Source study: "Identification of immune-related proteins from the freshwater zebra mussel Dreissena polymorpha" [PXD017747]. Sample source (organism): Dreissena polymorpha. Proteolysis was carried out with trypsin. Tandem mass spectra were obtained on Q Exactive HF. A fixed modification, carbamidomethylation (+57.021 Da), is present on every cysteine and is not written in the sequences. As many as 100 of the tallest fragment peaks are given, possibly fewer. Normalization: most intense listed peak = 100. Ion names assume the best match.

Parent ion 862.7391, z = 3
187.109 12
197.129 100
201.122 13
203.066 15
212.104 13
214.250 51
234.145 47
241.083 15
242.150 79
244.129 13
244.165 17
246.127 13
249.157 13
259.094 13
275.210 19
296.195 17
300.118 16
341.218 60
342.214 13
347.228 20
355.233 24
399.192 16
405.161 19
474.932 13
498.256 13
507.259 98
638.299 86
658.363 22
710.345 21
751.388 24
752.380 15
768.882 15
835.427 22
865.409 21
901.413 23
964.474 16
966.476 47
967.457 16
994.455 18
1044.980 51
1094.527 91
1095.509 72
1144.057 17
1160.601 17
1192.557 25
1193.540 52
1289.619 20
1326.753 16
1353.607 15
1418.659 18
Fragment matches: 234.145 is y2+ | 347.228 is y3+ | 507.259 is y4+ | 638.299 is y5+ | 751.388 is y6+ | 966.476 is y8+ | 1095.509 is y9+ | 1353.607 is y11+ | 1044.980 is y17++ | 1094.527 is y18++ | 1144.057 is y19++ | 1192.557 is y20++ | 203.066 is b2+ | 300.118 is b3+ | 399.192 is b4+ | 498.256 is b5+ | 187.109 is int. VS | 197.129 is int. PV | 201.122 is int. TV | 241.083 is int. EE-H2O | 242.150 is int. QI | 259.094 is int. EE | 296.195 is int. PVV | 405.161 is int. IMC
Interpretation: SDPVVSYRETVEEESQIMCLSK (secure)
Modifications: only the fixed ones
Molecular formula: C108H176N28O41S2
Calculated mass: 2585.1989 Da
Error: -1.3 ppm
Matched intensity: 62%
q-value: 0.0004
Species: Dreissena polymorpha
Observed mass: 2585.195 Da
Residues the ladder does not order: S1-D2, S6-V11, S15-Q16, S21-K22